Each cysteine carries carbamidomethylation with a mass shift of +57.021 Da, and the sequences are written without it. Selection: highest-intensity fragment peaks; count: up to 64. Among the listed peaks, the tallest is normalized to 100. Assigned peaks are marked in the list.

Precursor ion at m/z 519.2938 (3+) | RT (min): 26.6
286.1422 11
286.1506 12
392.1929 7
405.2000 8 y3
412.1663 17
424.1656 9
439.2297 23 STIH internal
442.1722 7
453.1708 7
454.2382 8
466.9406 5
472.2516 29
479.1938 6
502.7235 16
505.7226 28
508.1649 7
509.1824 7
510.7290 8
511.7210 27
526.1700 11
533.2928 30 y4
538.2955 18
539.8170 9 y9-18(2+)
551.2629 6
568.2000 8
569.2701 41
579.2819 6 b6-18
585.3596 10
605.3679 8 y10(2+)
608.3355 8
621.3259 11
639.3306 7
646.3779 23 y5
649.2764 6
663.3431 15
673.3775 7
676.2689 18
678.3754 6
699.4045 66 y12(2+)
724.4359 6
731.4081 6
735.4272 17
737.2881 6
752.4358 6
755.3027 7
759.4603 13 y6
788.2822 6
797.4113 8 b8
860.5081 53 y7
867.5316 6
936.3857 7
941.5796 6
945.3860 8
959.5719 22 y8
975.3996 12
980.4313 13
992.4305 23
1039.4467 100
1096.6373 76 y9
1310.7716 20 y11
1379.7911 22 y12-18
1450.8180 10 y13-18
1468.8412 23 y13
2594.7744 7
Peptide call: SASTIHVTILKEEK
Estimated confidence: almost certain
Alternative assignments: none found
Calculated monoisotopic mass: 1554.8617 Da | Precursor error: -1.4 ppm | Matched intensity: 40% | Bond coverage: 11 of 13

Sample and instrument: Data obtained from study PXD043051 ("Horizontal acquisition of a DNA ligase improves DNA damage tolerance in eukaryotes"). The sample was sourced from Adineta vaga. Bdelloid rotifer Adineta vaga was exposed to X-ray radiation and its soluble proteome was compared with non-irradiated animals at several times after irradiation. The aim was to find proteins induced by ionizing radiation, such as a horizontally acquired DNA ligase. Experimental condition: material: whole animal soluble protein extract. The enzyme used for digestion was trypsin. Instrument: timsTOF Pro.